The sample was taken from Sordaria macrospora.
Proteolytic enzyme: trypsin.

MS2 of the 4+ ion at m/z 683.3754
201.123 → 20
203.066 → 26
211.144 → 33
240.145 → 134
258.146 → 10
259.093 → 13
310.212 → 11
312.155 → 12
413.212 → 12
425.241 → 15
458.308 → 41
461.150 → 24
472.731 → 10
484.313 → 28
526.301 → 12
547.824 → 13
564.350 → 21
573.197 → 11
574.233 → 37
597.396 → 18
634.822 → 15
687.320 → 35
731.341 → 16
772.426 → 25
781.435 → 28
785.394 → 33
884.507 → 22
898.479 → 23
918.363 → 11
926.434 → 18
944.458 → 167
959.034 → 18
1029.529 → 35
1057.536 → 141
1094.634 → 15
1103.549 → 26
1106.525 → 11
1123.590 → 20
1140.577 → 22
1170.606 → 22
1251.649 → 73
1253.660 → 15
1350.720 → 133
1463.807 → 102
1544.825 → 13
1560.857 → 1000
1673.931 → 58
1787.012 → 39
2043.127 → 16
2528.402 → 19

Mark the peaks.
458.308	y4+
1123.590	y9+
1251.649	y10+ +Q
1350.720	y11+ +V
1463.807	y12+ +L
1560.857	y13+ +P
1673.931	y14+ +L
1787.012	y15+ +I
2528.402	y21+
203.066	b2+ +SD
461.150	b4+ +EE
574.233	b5+ +I
687.320	b6+ +L
944.458	b8+ +KE
472.731	b8++
1057.536	b9+ +I
1170.606	b10+ +L
772.426	y13-NH3++
926.434	b8-H2O+
211.144	internal LP
258.146	internal KE
259.093	internal EE
310.212	internal PLV
484.313	internal EILK

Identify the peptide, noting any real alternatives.
SDEEILKEILPLVQQHREDLVAR, 99%